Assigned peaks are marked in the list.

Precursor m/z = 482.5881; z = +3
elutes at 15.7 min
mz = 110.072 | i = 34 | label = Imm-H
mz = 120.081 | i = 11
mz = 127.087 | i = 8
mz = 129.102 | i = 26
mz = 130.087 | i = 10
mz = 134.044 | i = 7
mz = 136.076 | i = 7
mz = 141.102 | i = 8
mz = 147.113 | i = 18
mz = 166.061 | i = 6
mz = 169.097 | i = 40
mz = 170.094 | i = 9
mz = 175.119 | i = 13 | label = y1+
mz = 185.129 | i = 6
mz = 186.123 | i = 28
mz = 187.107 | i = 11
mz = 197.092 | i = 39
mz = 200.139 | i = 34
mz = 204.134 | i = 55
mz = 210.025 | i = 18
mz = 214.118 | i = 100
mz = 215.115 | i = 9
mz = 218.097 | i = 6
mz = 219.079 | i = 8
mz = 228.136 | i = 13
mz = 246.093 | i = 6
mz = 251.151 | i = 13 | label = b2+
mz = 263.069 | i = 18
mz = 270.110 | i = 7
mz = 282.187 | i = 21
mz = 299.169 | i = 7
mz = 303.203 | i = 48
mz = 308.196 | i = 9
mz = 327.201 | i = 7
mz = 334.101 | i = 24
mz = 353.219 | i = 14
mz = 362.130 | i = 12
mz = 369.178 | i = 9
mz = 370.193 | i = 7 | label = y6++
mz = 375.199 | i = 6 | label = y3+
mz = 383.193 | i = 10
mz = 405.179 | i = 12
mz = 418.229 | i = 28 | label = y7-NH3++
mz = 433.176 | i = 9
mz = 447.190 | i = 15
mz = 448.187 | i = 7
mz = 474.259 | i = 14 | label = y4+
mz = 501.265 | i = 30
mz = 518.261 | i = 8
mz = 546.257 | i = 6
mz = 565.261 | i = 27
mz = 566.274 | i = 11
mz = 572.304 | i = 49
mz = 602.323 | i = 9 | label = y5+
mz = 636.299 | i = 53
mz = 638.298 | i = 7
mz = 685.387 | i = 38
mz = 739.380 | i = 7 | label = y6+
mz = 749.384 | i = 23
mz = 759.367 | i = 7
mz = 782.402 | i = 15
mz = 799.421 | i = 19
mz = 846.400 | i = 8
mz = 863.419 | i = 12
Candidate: LHDVELHQVAER
Posterior probability: 90%
Monoisotopic mass: 1444.7423 Da
Precursor error: +0.1 ppm
Explained intensity: 11%
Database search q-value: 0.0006
Protein's organism: Mus musculus
Precursor neutral mass: 1444.742 Da
Looks chimeric with: VNLAM(ox)DVGK [z=2] - 147.113: y1+, 204.134: y2+, 214.118: b2+, 303.203: y3+, 327.201: b3+, 565.261: y5+, 636.299: y6+, 749.384: y7+, 759.367: b7+

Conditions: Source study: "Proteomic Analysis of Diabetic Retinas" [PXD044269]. The sample was obtained from Mus musculus. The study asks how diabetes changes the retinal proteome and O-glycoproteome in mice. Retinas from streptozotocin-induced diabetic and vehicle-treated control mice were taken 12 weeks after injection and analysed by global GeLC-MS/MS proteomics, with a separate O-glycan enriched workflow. Conditions of this sample: strain: C57BL/6J; material: retina; extract: global proteome (no glycan enrichment). Protease for the digest: trypsin. Note that the data were acquired on LTQ Orbitrap Velos with HCD fragmentation.